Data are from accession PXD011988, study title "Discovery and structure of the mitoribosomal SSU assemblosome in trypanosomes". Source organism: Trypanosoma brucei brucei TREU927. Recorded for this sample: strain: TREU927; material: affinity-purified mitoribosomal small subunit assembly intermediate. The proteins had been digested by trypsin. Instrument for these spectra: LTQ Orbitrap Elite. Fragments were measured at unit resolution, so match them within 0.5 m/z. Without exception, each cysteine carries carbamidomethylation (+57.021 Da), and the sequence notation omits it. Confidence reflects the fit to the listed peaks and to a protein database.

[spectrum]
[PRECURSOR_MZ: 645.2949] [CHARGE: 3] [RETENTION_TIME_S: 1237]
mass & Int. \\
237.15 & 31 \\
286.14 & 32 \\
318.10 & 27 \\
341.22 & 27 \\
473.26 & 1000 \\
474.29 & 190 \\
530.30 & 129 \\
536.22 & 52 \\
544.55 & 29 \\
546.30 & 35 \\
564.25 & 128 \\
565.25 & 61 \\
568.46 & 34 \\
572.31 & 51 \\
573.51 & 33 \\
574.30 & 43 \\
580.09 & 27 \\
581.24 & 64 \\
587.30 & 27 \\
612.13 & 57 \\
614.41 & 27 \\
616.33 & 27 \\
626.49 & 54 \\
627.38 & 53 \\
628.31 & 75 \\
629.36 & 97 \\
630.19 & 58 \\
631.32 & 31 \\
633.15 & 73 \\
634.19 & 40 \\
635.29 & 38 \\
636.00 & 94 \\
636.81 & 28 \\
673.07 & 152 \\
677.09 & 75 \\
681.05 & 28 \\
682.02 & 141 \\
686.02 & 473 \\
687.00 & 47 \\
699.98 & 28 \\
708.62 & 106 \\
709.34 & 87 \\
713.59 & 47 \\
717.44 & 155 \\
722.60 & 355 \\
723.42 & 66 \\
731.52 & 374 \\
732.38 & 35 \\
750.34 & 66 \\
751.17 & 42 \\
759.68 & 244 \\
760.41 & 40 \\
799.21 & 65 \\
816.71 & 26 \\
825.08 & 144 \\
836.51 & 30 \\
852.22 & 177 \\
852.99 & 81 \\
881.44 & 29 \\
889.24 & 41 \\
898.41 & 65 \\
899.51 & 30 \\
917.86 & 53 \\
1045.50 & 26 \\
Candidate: VGEMFPDKDDGNGVPNSR
Probability: 0.99
PTMs: none
Molecular formula: C80H124N24O30S
Calculated monoisotopic mass: 1932.8636 Da
Cleavages seen: 6 of 17
Taxon: Trypanosoma brucei
Order not fixed by the main ion series: V1-E3, P6-N12, P15-R18
Fragment assignments: 473.26 is y4, 686.02 is y13++, 731.52 is b14++, 722.60 is b14-H2O++, 759.68 is y14++, 474.29 is y4 iso1, 673.07 is b13-H2O++, 825.08 is y15++, 682.02 is b13++, 564.25 is b5, 629.36 is y6, 565.25 is b5 iso1, 572.31 is y5, 546.30 is b5-H2O, 286.14 is b3